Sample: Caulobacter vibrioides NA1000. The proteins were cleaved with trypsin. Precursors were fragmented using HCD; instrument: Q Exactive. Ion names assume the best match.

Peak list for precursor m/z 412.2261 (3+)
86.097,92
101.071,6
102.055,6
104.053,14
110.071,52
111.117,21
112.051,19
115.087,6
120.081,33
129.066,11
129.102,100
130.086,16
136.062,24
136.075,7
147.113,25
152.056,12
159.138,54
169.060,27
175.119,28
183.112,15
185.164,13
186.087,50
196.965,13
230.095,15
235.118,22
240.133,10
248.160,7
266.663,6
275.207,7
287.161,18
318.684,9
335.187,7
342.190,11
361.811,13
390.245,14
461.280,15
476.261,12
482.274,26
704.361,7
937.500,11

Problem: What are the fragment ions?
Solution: 175.119 is y1 +R, 390.245 is y3 +SK, 461.280 is y4 +A, 266.663 is y5++ +A, 704.361 is y7 +GD, 86.097 is immonium L/I, 120.081 is immonium F

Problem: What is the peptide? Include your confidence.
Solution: FRNLGDAASKR - confident

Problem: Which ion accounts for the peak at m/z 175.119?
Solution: The peak at m/z 175.119 is the ion y1, which here means the last residue (R), charge 1+.